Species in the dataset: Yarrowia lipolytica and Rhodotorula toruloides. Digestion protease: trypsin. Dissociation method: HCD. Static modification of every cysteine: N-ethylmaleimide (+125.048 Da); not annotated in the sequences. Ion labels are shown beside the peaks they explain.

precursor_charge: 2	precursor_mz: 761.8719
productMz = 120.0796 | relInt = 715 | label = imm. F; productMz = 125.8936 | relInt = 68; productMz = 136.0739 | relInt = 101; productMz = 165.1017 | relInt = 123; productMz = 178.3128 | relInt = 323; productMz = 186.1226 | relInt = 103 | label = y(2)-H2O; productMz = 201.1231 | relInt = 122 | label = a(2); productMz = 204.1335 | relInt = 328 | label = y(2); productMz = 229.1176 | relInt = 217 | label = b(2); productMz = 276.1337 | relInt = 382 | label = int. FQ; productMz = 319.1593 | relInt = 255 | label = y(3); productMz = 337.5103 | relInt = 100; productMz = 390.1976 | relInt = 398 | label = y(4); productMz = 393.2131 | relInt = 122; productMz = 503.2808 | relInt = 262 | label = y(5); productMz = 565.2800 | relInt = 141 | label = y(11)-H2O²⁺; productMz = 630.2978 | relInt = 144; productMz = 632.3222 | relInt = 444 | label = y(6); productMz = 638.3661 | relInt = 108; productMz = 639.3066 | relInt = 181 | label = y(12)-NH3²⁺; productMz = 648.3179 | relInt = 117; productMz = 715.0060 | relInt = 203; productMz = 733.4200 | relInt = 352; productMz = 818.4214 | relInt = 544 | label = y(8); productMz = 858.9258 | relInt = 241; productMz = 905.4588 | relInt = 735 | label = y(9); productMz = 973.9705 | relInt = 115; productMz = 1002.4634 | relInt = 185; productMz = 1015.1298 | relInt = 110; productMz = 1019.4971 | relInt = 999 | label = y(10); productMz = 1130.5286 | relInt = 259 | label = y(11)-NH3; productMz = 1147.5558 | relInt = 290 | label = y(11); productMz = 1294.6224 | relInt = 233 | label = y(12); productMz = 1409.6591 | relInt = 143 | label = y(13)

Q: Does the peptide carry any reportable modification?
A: Modifications to report: none.

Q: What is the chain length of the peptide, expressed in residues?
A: 14 residues long.

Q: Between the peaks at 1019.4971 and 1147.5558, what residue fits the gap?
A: The match is glutamine (Q): gap 128.0587, residue mass 128.0586.

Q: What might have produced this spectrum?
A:
1) LDFQNSSVELADGK | confident, 99%